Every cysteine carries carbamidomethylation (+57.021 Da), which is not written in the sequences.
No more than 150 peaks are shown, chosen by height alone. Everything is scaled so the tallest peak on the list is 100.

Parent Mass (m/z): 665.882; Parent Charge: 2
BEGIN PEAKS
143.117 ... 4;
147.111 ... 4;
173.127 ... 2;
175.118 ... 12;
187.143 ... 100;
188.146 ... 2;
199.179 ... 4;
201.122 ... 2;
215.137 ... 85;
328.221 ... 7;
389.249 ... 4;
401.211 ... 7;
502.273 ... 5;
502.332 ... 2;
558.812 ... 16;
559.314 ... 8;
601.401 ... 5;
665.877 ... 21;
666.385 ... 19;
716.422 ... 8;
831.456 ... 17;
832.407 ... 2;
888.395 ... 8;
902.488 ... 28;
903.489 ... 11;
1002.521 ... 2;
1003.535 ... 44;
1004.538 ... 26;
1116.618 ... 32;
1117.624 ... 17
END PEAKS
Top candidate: TLLTADDVLNKK [confident, 99%]
Theoretical neutral mass: 1329.7504 Da; Explained intensity: 92%; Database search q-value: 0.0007; Residues the ladder does not order: T1-L2, N10-K11
Ion assignments: 147.111 [y1], 187.143 [a2], 188.146 [a2 M+1], 215.137 [b2], 328.221 [b3], 389.249 [y3], 502.273 [y9 2+], 502.332 [y4], 558.812 [y10 2+], 559.314 [y10 2+ M+1], 601.401 [y5], 665.877 [p 2+], 666.385 [p 2+ M+1], 716.422 [y6], 831.456 [y7], 902.488 [y8], 903.489 [y8 M+1], 1003.535 [y9], 1004.538 [y9 M+1], 1116.618 [y10], 1117.624 [y10 M+1]

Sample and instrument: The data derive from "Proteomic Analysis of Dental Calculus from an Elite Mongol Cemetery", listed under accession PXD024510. Sample details: organism: Homo sapiens; material: dental calculus (archaeological); extract: SP3 protein extraction, trypsin digest. The peptides come from proteins digested with trypsin. The instrument in this experiment was Q Exactive.